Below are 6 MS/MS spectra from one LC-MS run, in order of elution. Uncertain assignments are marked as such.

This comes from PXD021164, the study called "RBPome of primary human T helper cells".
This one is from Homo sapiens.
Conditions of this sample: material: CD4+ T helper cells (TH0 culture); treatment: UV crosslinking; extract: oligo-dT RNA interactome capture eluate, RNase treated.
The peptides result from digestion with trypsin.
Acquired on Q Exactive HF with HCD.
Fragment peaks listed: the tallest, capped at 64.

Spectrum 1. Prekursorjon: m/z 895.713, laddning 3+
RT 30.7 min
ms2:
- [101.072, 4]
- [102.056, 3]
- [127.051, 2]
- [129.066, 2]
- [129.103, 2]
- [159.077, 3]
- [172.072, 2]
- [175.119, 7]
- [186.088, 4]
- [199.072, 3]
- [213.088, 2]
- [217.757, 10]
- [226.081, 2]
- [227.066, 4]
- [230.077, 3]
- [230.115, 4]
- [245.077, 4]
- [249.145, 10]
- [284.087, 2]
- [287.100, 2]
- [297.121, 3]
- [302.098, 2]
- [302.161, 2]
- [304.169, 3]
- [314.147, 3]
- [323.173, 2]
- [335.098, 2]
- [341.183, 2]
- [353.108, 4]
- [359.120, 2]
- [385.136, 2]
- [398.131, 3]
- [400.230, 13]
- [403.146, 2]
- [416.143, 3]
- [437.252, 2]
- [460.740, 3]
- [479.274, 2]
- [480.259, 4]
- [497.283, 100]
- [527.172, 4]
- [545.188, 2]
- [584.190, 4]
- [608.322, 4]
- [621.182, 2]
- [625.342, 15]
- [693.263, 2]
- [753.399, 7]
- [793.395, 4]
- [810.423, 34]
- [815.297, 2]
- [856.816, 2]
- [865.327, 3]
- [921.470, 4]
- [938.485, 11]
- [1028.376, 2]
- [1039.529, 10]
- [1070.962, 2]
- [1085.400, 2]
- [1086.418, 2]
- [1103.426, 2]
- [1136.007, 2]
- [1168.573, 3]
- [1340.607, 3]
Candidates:
#1 EDGNEE[+57.0215]DKENQGDETQGQQPPQR 25%
#2 EDGNEEDKE[+57.0215]NQGDETQGQQPPQR 20%
#3 EDGNEED[+57.0215]KENQGDETQGQQPPQR 20%
The site of the modification is ambiguous.
Fragment ions for the first candidate: 175.119 -> y1, 400.230 -> y3, 497.283 -> y4, 249.145 -> y4^2, 625.342 -> y5, 753.399 -> y6, 810.423 -> y7, 938.485 -> y8, 1039.529 -> y9, 1168.573 -> y10, 1340.607 -> y12, 245.077 -> b2, 302.098 -> b3, 416.143 -> b4, 545.188 -> b5, 1103.426 -> b9, 479.274 -> y4-H2O, 480.259 -> y4-NH3, 608.322 -> y5-NH3, 793.395 -> y7-NH3, 227.066 -> b2-H2O, 284.087 -> b3-H2O, 398.131 -> b4-H2O, 527.172 -> b5-H2O, 1085.400 -> b9-H2O, 693.263 -> b12-NH3^2, 815.297 -> b14-NH3^2, 865.327 -> b15-H2O^2, 1086.418 -> b19-NH3^2, 102.056 -> a1, 172.072 -> int GN, 186.088 -> int QG, 230.115 -> int TQ, 287.100 -> int DGN, 314.147 -> int QGQ, 323.173 -> int QPP, 403.146 -> int GDET, 101.072 -> Imm-Q

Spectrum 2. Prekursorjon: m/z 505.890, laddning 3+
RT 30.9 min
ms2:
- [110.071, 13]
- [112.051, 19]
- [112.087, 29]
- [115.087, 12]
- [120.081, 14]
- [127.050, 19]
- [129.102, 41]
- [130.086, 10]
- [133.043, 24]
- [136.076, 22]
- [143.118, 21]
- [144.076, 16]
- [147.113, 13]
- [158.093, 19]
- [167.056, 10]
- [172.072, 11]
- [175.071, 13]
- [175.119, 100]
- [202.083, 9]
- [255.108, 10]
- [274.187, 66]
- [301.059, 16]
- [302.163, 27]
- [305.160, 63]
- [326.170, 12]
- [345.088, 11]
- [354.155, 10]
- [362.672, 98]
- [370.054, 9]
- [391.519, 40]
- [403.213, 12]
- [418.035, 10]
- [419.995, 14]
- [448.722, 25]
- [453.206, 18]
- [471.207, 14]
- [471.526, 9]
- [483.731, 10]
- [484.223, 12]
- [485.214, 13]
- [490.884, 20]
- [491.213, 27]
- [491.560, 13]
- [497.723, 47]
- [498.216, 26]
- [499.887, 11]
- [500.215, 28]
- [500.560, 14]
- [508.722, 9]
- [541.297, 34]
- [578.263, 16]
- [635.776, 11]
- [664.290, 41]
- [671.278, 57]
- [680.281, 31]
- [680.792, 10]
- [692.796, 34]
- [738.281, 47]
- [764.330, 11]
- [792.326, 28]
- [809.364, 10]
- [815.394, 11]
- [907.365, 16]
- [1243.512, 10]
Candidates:
#1 [+57.0215]-GGGDRYEDRYDR 60%
#2 GGGD[+57.0215]RYEDRYDR 10%
The site of the modification is ambiguous.
Fragment ions for the first candidate: 175.119 -> y1, 453.206 -> y3, 305.160 -> y4^2, 362.672 -> y5^2, 508.722 -> y7^2, 172.072 -> b2, 500.215 -> b5, 792.326 -> b7, 907.365 -> b8, 671.278 -> b11^2, 158.093 -> y1-NH3, 354.155 -> y5-NH3^2, 578.263 -> y8-NH3^2, 635.776 -> y9-NH3^2, 664.290 -> y10-NH3^2, 692.796 -> y11-NH3^2, 144.076 -> a2, 764.330 -> a7, 499.887 -> p-H2O^3, 112.087 -> Imm-R-NH3, 136.076 -> Imm-Y

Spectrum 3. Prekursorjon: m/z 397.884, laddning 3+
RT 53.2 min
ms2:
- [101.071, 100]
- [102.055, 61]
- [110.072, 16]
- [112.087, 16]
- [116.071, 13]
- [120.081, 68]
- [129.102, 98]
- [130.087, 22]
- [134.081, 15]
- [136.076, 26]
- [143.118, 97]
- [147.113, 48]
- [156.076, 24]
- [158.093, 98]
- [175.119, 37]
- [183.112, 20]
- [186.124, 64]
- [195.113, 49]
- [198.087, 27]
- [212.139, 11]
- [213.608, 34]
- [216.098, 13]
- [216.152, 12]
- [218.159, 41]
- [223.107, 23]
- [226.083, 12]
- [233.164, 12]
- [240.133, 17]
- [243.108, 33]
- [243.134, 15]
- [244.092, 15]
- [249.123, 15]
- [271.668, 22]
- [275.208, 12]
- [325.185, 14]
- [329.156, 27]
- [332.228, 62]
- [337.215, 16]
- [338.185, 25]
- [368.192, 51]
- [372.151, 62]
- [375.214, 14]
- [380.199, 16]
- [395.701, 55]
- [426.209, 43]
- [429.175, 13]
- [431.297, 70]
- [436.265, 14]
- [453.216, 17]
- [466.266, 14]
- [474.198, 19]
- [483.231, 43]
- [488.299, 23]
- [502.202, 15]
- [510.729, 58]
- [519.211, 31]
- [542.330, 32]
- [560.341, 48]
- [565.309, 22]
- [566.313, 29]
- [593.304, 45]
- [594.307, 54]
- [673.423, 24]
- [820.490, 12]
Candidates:
#1 [+57.0215]-ANEFLEVGKK 75%
Fragment ions: 147.113 -> y1, 275.208 -> y2, 332.228 -> y3, 431.297 -> y4, 216.152 -> y4^2, 560.341 -> y5, 673.423 -> y6, 337.215 -> y6^2, 820.490 -> y7, 243.108 -> b2, 372.151 -> b3, 129.102 -> y1-H2O, 130.087 -> y1-NH3, 542.330 -> y5-H2O, 271.668 -> y5-H2O^2, 466.266 -> y8-H2O^2, 226.083 -> b2-NH3, 101.071 -> a1, 102.055 -> Imm-E, 120.081 -> Imm-F

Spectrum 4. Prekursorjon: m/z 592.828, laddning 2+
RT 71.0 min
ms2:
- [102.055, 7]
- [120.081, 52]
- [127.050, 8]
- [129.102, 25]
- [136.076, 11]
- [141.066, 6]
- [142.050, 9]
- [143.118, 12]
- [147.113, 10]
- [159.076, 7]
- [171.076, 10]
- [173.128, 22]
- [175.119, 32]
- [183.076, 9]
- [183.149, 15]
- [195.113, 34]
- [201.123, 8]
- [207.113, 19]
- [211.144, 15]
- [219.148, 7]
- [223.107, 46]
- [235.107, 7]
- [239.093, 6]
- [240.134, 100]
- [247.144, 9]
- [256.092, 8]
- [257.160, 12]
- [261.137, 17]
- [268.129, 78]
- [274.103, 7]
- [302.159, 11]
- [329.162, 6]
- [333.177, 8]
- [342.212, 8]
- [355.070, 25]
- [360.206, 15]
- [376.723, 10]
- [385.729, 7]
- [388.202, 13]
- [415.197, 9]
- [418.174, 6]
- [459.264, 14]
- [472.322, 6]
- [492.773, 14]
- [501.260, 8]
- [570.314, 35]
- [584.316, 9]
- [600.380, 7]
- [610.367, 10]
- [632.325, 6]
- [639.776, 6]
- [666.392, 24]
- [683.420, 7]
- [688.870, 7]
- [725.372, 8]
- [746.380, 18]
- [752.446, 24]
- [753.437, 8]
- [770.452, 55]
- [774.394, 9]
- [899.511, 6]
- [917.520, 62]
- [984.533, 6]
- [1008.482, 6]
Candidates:
#1 SLPLVQVDE[+57.0215]K 40%
Fragment ions: 147.113 -> y1, 333.177 -> y2, 774.394 -> y6, 984.533 -> y8, 492.773 -> y8^2, 201.123 -> b2, 129.102 -> y1-H2O, 329.162 -> y5-H2O^2, 173.128 -> a2, 584.316 -> p-NH3^2

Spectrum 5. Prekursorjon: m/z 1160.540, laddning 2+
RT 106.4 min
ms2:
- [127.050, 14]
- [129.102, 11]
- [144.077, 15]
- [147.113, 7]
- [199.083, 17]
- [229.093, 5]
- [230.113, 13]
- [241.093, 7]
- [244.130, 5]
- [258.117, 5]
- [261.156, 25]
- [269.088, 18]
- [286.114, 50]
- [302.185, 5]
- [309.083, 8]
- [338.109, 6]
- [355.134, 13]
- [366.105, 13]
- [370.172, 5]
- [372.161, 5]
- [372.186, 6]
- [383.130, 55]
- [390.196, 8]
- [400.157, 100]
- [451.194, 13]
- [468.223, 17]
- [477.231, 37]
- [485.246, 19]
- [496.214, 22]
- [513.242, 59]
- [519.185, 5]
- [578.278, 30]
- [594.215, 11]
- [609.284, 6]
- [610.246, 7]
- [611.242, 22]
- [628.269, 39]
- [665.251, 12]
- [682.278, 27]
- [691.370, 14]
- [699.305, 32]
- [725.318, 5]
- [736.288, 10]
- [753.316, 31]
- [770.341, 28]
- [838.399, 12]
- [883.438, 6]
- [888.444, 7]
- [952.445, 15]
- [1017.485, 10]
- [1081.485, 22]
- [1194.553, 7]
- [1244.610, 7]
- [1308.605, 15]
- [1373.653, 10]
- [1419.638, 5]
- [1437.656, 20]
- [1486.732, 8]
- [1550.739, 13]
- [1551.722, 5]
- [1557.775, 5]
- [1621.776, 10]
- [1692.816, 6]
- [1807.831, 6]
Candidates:
#1 [+57.0215]-NNNIDAAIENIENM[+15.9949]LTSENK 25%
Fragment ions: 147.113 -> y1, 261.156 -> y2, 390.196 -> y3, 477.231 -> y4, 578.278 -> y5, 838.399 -> y7, 952.445 -> y8, 1081.485 -> y9, 1308.605 -> y11, 1437.656 -> y12, 1550.739 -> y13, 1621.776 -> y14, 1692.816 -> y15, 1807.831 -> y16, 286.114 -> b2, 400.157 -> b3, 513.242 -> b4, 628.269 -> b5, 699.305 -> b6, 770.341 -> b7, 129.102 -> y1-H2O, 244.130 -> y2-NH3, 372.186 -> y3-H2O, 888.444 -> y8-CH4SO, 1017.485 -> y9-CH4SO, 1244.610 -> y11-CH4SO, 1373.653 -> y12-CH4SO, 1419.638 -> y12-H2O, 1486.732 -> y13-CH4SO, 1557.775 -> y14-CH4SO, 269.088 -> b2-NH3, 383.130 -> b3-NH3, 496.214 -> b4-NH3, 611.242 -> b5-NH3, 682.278 -> b6-NH3, 753.316 -> b7-NH3, 144.077 -> a1, 258.117 -> a2, 372.161 -> a3, 485.246 -> a4, 229.093 -> int NN

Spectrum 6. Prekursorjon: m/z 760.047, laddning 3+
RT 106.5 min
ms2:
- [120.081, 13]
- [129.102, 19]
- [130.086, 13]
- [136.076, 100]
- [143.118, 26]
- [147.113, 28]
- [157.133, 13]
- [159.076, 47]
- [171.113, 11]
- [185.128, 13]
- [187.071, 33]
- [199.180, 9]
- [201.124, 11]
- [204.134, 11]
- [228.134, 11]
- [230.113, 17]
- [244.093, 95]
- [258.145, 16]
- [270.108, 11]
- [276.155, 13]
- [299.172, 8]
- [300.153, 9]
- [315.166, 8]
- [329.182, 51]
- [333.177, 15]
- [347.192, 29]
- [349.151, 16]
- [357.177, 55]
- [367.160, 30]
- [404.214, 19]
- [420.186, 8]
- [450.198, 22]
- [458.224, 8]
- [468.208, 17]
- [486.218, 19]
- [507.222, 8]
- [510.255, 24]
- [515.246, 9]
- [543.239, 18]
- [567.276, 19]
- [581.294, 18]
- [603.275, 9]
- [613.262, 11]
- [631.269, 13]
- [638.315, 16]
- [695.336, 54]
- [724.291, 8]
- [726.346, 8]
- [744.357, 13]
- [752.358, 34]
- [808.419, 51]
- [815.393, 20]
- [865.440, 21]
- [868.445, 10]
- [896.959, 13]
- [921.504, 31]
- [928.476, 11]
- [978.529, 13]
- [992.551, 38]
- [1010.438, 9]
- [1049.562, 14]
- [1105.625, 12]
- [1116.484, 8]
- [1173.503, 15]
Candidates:
#1 DAGIEPGPD[+57.0215]TYLALLNAYAEK 65%
#2 DAGIE[+57.0215]PGPDTYLALLNAYAEK 5%
The site of the modification is ambiguous.
Fragment ions for the first candidate: 147.113 -> y1, 276.155 -> y2, 347.192 -> y3, 510.255 -> y4, 581.294 -> y5, 695.336 -> y6, 808.419 -> y7, 921.504 -> y8, 1105.625 -> y10, 896.959 -> y16^2, 187.071 -> b2, 244.093 -> b3, 357.177 -> b4, 486.218 -> b5, 1010.438 -> b10, 1173.503 -> b11, 129.102 -> y1-H2O, 130.086 -> y1-NH3, 258.145 -> y2-H2O, 329.182 -> y3-H2O, 468.208 -> b5-H2O, 159.076 -> a2, 458.224 -> a5, 143.118 -> int GI-CO, 157.133 -> int LA-CO, 171.113 -> int GI, 185.128 -> int LA, 228.134 -> int LN, 270.108 -> int PD[+57.0215], 299.172 -> int LNA, 300.153 -> int GIE, 349.151 -> int NAY, 420.186 -> int NAYA, 136.076 -> Imm-Y